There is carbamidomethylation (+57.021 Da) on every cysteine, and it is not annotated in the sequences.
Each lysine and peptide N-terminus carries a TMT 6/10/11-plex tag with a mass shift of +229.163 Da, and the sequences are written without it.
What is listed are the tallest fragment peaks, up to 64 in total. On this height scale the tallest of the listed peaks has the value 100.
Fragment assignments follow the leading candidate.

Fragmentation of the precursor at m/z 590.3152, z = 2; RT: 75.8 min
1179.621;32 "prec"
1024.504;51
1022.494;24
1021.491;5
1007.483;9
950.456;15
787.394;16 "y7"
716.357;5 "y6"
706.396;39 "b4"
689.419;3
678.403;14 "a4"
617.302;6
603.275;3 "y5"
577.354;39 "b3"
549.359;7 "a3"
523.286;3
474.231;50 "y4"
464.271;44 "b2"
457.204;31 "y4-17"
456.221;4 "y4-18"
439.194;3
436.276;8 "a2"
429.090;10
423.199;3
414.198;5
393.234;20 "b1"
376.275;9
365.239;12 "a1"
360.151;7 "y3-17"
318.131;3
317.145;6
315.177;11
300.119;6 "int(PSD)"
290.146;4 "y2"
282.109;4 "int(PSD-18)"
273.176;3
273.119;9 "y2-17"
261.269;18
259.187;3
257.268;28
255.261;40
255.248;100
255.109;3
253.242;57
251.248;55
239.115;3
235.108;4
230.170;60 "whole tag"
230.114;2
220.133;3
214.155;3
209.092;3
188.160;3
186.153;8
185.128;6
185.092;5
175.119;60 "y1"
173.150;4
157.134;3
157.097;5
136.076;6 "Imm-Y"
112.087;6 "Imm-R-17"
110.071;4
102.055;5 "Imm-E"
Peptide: YALEPSDR
Match confidence: 99%
Not ruled out: n/a
Modified residues: only the fixed ones | Elemental formula: C49[13C]4H83N12[15N]O17 | Theoretical neutral mass: 1178.6134 Da | Precursor error: +2.0 ppm | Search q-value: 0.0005 | Protein's organism: Cyprinodon variegatus | Measured neutral mass: 1178.616 Da

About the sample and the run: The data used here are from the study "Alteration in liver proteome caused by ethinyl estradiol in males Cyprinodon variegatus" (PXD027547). Sample source (organism): Cyprinodon variegatus. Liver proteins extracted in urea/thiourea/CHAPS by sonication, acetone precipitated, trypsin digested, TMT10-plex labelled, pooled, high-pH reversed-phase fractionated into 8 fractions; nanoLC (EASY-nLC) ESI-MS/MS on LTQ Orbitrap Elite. Experimental condition: run type: fraction series; material: liver; sex: male; TMT mix: 5 ethinyl estradiol 100 ng/L pools and 5 solvent control (DMSO) pools; time: 7 days exposure. Enzyme: trypsin. MS used: LTQ Orbitrap Elite.